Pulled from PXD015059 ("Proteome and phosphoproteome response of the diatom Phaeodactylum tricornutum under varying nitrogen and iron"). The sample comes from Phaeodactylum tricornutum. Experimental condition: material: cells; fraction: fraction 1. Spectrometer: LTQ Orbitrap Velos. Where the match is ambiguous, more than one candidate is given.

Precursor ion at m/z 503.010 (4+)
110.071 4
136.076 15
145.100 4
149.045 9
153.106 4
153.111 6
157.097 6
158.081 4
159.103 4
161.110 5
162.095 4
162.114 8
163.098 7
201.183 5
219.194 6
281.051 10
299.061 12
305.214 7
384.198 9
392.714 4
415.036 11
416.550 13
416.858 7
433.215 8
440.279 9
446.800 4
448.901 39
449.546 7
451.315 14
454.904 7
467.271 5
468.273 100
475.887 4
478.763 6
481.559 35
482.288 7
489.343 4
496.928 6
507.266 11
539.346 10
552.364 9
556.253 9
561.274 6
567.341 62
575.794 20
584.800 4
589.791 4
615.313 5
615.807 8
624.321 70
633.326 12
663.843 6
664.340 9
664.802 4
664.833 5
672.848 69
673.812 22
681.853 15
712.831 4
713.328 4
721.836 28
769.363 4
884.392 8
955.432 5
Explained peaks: b1 at 468.273, y12-H3PO4²⁺ at 624.321, y13-H3PO4²⁺ at 672.848, b2 at 567.341, y13³⁺ at 481.559, y13²⁺ at 721.836, y11-H3PO4²⁺ at 575.794, imm. Y at 136.076, y10-H3PO4²⁺ at 507.266, a2 at 539.346, a1 at 440.279, y10²⁺ at 556.253, y5 at 433.215, y11³⁺ at 416.858, intact tag at 305.214, y6 at 561.274, y12-NH3²⁺ at 664.802, y13-NH3²⁺ at 713.328, y13-H2O²⁺ at 712.831, imm. H at 110.071
Candidate: [iTRAQ8plex]-YVPPHLRNS[Phospho]QGSGGR
Probability: 0.90
PTMs: an iTRAQ 8-plex tag on the N-terminus and phosphorylation on S9 | Monoisotopic mass: 2007.9947 Da